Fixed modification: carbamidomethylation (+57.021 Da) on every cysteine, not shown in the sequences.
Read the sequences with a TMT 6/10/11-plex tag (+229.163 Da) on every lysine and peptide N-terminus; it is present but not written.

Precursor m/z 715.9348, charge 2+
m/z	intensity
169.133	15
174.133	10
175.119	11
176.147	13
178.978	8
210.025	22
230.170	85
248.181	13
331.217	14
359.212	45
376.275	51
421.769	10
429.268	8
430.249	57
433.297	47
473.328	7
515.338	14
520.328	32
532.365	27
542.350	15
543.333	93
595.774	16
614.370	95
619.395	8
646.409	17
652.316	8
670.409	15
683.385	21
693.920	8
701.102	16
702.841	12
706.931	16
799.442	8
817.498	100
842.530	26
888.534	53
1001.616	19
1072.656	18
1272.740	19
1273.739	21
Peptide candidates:
* EAIAPTVSGK (0.99)
Precursor error: +0.3 ppm
Matched intensity: 68%
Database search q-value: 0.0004
Protein match: Ketol-acid reductoisomerase (NADP(+)) (ilvC, A0A6P1ZGI2)
Protein positions: 91-100
Taxon: Oceanidesulfovibrio marinus
Order not fixed by the main ion series: P5-T6
Peak annotations: {"cleaved tag": 230.170, "a1": 331.217, "b1": 359.212, "y1": 376.275, "b2": 430.249, "y2": 433.297, "a3": 515.338, "y3": 520.328, "b3": 543.333, "b4": 614.370, "y4": 619.395, "precursor-H2O++": 706.931, "y6": 817.498, "y7": 888.534, "y8": 1001.616, "y9": 1072.656}

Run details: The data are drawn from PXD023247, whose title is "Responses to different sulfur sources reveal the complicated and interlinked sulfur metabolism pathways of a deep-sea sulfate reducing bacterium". Sample source (organism): Oceanidesulfovibrio marinus. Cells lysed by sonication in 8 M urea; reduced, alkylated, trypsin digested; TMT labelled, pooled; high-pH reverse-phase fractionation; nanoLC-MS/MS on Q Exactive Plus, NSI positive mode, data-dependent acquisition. The sample: run type: fraction series; strain: CS1; material: cells. Protease for the digest: trypsin. Instrument: Q Exactive Plus, HCD.